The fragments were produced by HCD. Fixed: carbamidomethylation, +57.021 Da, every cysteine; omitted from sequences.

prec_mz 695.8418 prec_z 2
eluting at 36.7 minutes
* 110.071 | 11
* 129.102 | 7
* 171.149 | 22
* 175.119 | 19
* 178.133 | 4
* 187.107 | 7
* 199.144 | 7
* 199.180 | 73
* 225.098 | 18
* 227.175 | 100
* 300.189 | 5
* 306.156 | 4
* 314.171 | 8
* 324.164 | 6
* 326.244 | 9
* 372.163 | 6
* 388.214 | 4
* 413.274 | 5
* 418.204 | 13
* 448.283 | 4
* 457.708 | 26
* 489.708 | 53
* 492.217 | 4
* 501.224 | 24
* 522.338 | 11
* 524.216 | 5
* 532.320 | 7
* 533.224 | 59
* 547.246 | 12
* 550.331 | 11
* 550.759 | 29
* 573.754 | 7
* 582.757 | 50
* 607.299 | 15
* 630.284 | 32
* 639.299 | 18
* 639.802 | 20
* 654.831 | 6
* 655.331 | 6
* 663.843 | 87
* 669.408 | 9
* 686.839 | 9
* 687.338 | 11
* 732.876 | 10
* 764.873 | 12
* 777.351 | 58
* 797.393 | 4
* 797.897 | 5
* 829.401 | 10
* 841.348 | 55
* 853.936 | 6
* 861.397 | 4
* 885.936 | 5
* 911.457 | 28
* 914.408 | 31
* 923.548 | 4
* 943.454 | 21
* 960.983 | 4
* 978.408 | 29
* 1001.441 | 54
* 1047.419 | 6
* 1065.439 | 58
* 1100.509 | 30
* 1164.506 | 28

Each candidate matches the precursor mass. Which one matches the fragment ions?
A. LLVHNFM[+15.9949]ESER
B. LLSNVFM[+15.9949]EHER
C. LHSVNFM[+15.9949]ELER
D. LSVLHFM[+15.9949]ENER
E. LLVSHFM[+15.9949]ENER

E
b and y ions with a match: 8 for A, 5 for B, 2 for C, 10 for D and 15 for E.

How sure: 99%
Peak annotations: 227.175 is b2 | 663.843 is p-CH4SO^2 | 199.180 is a2 | 533.224 is y8^2 | 777.351 is y6-CH4SO | 1065.439 is y8 | 841.348 is y6 | 1001.441 is y8-CH4SO | 489.708 is y7^2 | 582.757 is y9^2 | 630.284 is y5-CH4SO | 914.408 is y7-CH4SO | 1100.509 is y9-CH4SO | 978.408 is y7 | 550.759 is y9-CH4SO^2 | 1164.506 is y9 | 457.708 is y7-CH4SO^2 | 501.224 is y8-CH4SO^2 | 639.802 is y10^2 13C | 175.119 is y1 | 639.299 is y10^2 | 225.098 is int SH | 607.299 is y10-CH4SO^2 | 418.204 is y3 | 547.246 is y4 | 110.071 is immonium H | 522.338 is a5 | 550.331 is b5 | 687.338 is p-H2O^2 13C | 326.244 is b3 | 686.839 is p-H2O^2 | 532.320 is b5-H2O | 573.754 is y9-H2O^2 | 187.107 is int VS | 372.163 is int SHF | 324.164 is int VSH | 413.274 is b4 | 524.216 is y8-H2O^2 | 300.189 is int LVS | 306.156 is int VSH-H2O